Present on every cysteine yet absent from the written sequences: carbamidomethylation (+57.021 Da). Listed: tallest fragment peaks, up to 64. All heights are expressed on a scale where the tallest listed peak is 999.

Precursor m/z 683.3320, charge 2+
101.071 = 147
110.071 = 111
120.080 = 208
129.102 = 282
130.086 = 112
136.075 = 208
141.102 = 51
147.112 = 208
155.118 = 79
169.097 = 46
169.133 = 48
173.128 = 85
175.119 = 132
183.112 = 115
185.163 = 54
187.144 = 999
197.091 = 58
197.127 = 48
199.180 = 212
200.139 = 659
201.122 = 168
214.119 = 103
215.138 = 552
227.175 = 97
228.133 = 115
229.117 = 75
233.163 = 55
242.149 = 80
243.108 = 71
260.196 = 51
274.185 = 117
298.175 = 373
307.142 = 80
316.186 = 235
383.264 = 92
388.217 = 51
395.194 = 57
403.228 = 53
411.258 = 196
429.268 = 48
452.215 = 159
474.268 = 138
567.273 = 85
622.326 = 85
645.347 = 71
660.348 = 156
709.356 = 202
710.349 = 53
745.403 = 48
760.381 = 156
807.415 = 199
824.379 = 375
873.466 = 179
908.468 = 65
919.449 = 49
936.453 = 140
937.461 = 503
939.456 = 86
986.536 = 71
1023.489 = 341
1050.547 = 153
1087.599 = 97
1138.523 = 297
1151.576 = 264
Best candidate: NIDDYEDQLIK - 0.99
PTMs: none; Chemical formula: C59H92N14O23; Calculated monoisotopic mass: 1364.6460 Da; Share of listed intensity explained: 24%; Backbone bonds with an ion: 6 of 10
Assignments:
y1: 147.112
y2: 260.196
y6: 745.403
y7: 908.468
y8: 1023.489
y9: 1138.523
b2: 228.133
y1-H2O: 129.102
y1-NH3: 130.086
a2: 200.139
imm(Q): 101.071
imm(Y): 136.075
Probable second peptide in the scan: TLTIIDSGIGM[+15.9949]TK, charge 2, m/z 683.37; its peaks: b2 215.138, b3 316.186, y3 395.194, b4 429.268, y4 452.215, y7 709.356, y8 824.379, y9 937.461, y10 1050.547

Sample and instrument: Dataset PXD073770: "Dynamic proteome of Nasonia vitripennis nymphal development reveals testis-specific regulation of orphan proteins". The sample comes from Nasonia vitripennis. Protein cleavage by trypsin. Spectrometer: Q Exactive HF.